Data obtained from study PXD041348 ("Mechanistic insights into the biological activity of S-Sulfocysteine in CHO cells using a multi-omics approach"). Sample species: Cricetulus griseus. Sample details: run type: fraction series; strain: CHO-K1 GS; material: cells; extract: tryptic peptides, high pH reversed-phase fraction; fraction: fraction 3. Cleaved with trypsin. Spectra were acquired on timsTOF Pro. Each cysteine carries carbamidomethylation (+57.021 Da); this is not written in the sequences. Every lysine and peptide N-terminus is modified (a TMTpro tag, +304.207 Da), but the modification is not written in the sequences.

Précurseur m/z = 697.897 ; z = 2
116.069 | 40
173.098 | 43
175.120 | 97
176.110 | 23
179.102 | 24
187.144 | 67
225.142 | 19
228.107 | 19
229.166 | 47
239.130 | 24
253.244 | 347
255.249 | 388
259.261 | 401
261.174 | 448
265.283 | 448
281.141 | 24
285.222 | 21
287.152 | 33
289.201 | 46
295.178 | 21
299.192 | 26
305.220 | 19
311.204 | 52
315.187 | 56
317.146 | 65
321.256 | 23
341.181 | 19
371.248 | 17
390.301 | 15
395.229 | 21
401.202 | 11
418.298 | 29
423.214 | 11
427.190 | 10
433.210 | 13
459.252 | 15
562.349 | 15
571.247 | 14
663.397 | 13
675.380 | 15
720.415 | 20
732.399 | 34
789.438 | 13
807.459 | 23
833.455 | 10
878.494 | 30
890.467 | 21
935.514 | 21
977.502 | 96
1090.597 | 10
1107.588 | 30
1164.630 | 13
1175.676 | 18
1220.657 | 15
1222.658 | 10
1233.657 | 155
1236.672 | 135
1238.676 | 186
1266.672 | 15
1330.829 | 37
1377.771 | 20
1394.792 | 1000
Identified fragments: y1 at 175.120, y7 at 675.380, y8 at 732.399, y9 at 833.455, y10 at 890.467, y11 at 977.502, b1 at 418.298, b3 at 562.349, b4 at 663.397, b5 at 720.415, b6 at 807.459, b7 at 878.494, b8 at 935.514, b10 at 1107.588, b11 at 1220.657, b6-H2O at 789.438, a1 at 390.301, parent at 1394.792
Best hit: LSGTGSAGATIR
Conf.: highly likely, 90%
Other contenders: nothing close
PTMs: only the fixed ones
Molecular formula: C52[13C]7H104N16[15N]2O20
Calculated mass: 1393.7850 Da
Share of listed intensity explained: 30%
Backbone bonds with an ion: 10 of 11
Neutral mass: 1393.779 Da
Residues whose order the peaks leave open: A9-T10